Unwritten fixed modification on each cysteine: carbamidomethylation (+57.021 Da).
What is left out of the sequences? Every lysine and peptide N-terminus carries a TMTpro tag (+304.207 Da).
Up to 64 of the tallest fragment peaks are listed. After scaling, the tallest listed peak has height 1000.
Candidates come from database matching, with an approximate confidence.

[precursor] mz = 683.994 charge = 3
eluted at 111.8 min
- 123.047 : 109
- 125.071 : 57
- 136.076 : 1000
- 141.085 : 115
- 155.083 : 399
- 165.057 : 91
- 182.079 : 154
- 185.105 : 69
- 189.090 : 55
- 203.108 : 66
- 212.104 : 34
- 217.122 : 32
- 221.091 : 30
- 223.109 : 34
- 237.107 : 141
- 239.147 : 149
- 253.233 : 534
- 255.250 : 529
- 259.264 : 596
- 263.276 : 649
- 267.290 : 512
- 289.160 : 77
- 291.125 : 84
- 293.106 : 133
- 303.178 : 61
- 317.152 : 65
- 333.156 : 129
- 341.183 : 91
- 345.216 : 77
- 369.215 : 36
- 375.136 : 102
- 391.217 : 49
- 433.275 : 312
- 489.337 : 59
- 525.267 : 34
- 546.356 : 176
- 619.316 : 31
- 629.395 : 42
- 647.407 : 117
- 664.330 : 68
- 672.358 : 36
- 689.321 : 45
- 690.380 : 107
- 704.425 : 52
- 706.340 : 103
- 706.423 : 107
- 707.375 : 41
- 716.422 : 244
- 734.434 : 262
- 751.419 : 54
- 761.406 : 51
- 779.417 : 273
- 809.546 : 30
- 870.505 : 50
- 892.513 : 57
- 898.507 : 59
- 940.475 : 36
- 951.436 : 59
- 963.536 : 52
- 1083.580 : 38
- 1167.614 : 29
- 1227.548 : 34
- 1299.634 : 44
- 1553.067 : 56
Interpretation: QITSYGETCPGLEQY, probability 99%
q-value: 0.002
Measured neutral mass: 2048.960 Da
Specificity: one end was not made by the enzyme
Order not shown by the fragments: Y5-E7, T8-C9, P10-Q14
Marked peaks: immonium Y at 136.08, y1 at 182.08, b1 at 433.28, internal PGLEQ at 525.27, b2 at 546.36, b3-H2O at 629.40, b3 at 647.41, y6-NH3 at 689.32, y6 at 706.34, b4-H2O at 716.42, b4 at 734.43, b7 at 1083.58

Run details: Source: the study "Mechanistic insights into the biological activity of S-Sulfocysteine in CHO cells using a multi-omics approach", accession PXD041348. Organism(s): Cricetulus griseus. Sample details: run type: fraction series; strain: CHO-K1 GS; material: cells; extract: tryptic peptides, high pH reversed-phase fraction; fraction: fraction 1. Protease: trypsin. The instrument was timsTOF Pro.